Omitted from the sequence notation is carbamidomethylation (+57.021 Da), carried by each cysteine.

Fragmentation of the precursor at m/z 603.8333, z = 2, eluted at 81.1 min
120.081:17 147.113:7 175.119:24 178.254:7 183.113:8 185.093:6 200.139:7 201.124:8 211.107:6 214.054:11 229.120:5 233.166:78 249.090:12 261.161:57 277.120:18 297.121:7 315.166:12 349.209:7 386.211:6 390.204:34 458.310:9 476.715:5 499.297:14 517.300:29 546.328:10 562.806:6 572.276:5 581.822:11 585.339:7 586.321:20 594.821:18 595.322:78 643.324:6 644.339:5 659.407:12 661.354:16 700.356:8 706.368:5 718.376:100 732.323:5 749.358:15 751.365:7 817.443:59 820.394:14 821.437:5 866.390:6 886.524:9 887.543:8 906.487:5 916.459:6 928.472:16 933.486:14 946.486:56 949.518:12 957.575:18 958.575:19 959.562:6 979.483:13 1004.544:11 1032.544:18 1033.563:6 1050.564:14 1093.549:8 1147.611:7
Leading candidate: RTGASFEALVR
Chance of being right: 0.99
Runners-up: none close
Elemental formula: C52H87N17O16 | Cleavages seen: 7 of 10 | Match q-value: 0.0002 | Source protein: Sodium/potassium-transporting ATPase subunit alpha (eat-6, Q27461) | Position in protein: 390-400 | Residues whose order the peaks leave open: G3-A4, S5-E7
Annotated peaks: y1+ = 175.119 | y4+ = 458.310 | y7+ = 821.437 | y9+ = 949.518 | y10+ = 1050.564 | b4+ = 386.211 | b7+ = 749.358 | b8+ = 820.394 | b9+ = 933.486 | b10+ = 1032.544 | b7-NH3+ = 732.323 | b9-NH3+ = 916.459 | precursor-H2O++ = 594.821 | precursor-NH3++ = 595.322 | imm F = 120.081

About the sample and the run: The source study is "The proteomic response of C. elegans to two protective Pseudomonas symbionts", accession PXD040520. The sample is from Caenorhabditis elegans. The study asks how two protective Pseudomonas isolates from the natural C. elegans microbiota change the host proteome. Wild-type worms were raised on peptone-free medium plates with lawns of P. lurida MYb11, P. fluorescens MYb115 or the control E. coli OP50, and were harvested as young adults, with four biological replicates per diet. Recorded for this sample: material: whole body; genotype: wild type; treatment: Pseudomonas lurida MYb11; time: 12 h post L4 (young adult); medium: peptone-free medium plates. Proteins were proteolysed with trypsin. Mass spectrometer: Orbitrap Fusion Lumos. Fragmentation method: HCD.